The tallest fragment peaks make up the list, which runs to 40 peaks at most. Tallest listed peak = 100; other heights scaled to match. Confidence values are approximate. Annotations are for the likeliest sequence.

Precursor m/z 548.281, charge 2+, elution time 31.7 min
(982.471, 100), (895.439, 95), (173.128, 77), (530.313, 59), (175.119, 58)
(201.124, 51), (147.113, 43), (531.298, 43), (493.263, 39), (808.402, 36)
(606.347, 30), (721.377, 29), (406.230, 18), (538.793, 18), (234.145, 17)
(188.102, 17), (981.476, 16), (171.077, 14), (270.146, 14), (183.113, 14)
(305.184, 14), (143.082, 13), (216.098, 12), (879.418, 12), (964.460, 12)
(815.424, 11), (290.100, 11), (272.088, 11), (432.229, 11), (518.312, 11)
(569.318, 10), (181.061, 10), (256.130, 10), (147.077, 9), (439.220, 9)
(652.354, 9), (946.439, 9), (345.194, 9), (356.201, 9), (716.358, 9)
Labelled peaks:
| m/z | ion |
|---|---|
| 147.113 | y1 |
| 234.145 | y2 |
| 305.184 | y3 |
| 406.230 | y4 |
| 493.263 | y5 |
| 606.347 | y6 |
| 721.377 | y7 |
| 808.402 | y8 |
| 895.439 | y9 |
| 982.471 | y10 |
| 201.124 | b2 |
| 439.220 | y9-18^2 |
| 964.460 | y10-18 |
| 183.113 | b2-18 |
| 270.146 | b3-18 |
| 173.128 | a2 |
| 272.088 | SSD-18 internal |
| 290.100 | SSD internal |
Assignment: LSSSDLSTASK (firm, 99%)
PTMs: none
Backbone bonds with an ion: 10 of 10
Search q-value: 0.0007
Protein's organism: Mus musculus
Cleavage: one end was not made by the enzyme

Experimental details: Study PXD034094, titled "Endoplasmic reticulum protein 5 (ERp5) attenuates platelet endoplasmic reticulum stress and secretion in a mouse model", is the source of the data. Species: Mus musculus. Enzyme: trypsin. Spectra from Q Exactive HF, fragmentation method HCD.